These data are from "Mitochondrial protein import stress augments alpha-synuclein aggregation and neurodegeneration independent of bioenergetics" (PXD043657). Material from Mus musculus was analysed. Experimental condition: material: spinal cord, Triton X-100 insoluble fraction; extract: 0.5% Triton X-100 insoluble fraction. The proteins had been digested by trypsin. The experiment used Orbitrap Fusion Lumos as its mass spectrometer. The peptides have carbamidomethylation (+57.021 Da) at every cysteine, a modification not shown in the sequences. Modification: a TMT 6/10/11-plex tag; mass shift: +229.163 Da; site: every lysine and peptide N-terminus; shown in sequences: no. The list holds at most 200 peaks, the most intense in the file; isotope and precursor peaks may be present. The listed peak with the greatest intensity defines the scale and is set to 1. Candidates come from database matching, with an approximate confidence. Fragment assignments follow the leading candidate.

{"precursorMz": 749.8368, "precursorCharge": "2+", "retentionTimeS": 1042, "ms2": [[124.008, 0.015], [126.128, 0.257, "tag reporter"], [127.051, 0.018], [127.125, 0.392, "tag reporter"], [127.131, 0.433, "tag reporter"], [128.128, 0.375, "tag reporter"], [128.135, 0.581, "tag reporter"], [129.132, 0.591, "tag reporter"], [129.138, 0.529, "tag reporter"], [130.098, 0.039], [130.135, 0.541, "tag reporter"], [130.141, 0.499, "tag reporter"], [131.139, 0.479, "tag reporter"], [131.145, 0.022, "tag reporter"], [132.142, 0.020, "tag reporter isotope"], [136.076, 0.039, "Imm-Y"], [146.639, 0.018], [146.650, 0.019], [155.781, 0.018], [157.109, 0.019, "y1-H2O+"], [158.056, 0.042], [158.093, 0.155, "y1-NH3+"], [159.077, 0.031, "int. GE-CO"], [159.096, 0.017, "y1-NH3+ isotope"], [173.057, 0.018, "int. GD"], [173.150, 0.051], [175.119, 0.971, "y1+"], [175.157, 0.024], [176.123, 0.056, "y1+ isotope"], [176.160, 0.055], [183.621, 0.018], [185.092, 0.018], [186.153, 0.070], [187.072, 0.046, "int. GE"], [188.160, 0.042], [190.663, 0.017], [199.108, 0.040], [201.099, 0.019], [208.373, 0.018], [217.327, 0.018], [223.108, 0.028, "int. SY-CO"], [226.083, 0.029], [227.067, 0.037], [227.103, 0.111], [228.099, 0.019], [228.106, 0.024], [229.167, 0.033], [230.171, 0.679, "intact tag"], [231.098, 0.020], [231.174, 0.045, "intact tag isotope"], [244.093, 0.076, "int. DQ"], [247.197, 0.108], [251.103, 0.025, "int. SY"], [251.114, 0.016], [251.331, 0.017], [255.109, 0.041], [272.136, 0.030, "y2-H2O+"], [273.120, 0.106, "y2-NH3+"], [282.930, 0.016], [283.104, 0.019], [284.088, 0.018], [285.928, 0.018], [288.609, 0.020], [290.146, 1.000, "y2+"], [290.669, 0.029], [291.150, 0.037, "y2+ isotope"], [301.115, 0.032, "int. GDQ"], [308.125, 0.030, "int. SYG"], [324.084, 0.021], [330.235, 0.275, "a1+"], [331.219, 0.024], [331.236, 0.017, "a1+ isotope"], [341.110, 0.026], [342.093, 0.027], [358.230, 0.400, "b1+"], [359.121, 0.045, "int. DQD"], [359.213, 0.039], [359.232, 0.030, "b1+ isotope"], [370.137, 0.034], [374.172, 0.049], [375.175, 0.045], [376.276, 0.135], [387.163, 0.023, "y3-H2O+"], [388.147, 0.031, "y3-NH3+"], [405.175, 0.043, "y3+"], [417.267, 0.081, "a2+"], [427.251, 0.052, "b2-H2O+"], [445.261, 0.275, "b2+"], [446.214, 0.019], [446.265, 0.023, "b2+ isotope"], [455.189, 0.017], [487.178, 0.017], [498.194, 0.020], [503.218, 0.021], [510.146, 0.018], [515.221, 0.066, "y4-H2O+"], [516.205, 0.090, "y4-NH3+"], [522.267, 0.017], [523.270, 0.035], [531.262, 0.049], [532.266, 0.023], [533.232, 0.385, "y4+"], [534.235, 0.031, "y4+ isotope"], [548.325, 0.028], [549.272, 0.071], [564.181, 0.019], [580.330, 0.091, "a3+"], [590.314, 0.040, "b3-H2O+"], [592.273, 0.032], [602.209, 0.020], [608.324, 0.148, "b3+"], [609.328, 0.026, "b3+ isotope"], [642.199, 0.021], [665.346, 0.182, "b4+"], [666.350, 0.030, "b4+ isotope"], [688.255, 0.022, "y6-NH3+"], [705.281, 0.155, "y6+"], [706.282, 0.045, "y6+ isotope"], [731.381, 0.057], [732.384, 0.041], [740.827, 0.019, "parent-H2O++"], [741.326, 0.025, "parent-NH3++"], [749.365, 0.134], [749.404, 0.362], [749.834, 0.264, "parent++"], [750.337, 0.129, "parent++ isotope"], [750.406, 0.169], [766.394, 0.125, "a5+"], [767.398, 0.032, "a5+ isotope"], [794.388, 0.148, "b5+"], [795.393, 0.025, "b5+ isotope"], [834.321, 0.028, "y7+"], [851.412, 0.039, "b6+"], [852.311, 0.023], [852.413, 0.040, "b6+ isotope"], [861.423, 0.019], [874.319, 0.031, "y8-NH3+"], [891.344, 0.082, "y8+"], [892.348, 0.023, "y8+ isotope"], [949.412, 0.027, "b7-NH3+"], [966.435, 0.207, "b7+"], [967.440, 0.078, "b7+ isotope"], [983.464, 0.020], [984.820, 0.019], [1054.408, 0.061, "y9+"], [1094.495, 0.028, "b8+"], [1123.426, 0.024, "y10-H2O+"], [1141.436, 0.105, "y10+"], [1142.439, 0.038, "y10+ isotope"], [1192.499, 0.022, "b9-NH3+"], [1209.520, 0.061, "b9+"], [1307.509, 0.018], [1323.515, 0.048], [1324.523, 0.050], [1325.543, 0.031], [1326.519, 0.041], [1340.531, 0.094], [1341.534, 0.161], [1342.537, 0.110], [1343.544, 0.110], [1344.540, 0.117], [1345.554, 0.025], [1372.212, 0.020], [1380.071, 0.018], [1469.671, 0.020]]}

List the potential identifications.
QSYGEGDQDDR - 99%

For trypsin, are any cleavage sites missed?
None were missed.

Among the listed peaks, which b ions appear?
b1, b2, b3, b4, b5, b6, b7, b8 and b9.

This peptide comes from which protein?
Actin-binding LIM protein 2 (Ablim2, Q8BL65), residues 346 to 356.

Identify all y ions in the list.
y1, y2, y3, y4, y6, y7, y8, y9 and y10.